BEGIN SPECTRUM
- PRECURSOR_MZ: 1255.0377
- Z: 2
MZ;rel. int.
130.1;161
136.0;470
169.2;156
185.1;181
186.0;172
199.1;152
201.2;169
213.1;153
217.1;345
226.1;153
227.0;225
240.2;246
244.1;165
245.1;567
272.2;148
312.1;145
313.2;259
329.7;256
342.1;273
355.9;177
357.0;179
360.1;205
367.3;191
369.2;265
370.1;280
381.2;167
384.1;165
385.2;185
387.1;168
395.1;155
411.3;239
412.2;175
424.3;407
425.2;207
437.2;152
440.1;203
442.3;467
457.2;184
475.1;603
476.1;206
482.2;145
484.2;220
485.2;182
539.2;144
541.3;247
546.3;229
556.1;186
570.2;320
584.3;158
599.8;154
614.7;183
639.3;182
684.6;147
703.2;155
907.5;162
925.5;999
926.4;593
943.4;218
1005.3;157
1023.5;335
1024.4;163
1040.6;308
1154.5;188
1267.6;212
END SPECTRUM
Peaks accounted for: y2 = 244.1, y3 = 411.3, y5 = 639.3, y8 = 1023.5, b2 = 245.1, b3 = 360.1, b4 = 475.1, b6 = 703.2, y1-NH3 = 130.1, y2-H2O = 226.1, y3-H3PO4 = 313.2, y4-H3PO4 = 442.3, y5-H3PO4 = 541.3, y8-H3PO4 = 925.5, y9-H3PO4 = 1040.6, y11-H3PO4 = 1267.6, b2-H2O = 227.0, b3-H2O = 342.1, b4-H2O = 457.2, b8-NH3 = 943.4, a2 = 217.1, a5 = 546.3, b4 iso1 = 476.1, y8 iso1 = 1024.4
Candidate: DEDDVEQELANLDPTWVES[Phospho]PK
Reliability: high
Runners-up: none close
Formula: C104H158N25O45P; Calculated mass: 2508.0581 Da; Precursor mass error: +1.1 ppm; Intensity explained: 46%; Protein: SRSF protein kinase 2 (Srpk2, O54781); Measured neutral mass: 2508.061 Da

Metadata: Sample: Mus musculus. Data acquired on Orbitrap Fusion Lumos. Fragment tolerance: 0.5 m/z.